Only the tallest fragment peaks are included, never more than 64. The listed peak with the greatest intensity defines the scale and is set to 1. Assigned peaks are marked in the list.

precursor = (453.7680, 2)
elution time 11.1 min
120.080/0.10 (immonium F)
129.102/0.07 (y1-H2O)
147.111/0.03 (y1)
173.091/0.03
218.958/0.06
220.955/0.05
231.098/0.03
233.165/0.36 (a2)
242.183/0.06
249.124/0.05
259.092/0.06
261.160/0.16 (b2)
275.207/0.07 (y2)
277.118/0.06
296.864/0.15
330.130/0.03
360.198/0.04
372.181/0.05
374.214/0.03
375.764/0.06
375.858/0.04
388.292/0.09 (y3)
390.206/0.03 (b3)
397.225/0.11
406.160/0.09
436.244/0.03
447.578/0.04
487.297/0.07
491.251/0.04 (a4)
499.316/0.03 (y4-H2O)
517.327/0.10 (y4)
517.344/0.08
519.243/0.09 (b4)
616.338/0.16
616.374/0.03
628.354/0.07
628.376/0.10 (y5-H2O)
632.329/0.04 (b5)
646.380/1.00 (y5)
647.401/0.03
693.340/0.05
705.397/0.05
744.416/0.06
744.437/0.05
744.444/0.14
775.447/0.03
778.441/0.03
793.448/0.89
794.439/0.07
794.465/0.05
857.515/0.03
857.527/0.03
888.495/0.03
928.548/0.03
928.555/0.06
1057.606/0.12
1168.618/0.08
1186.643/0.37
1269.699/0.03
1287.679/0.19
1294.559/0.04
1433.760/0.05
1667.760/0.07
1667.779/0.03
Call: FLEELKK
Assignment confidence: 55%
Lower-ranked matches: LFEELKK 35%
These differ by one swap of neighbours.

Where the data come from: Protein digestion was performed with trypsin. Which instrument? Q Exactive HF.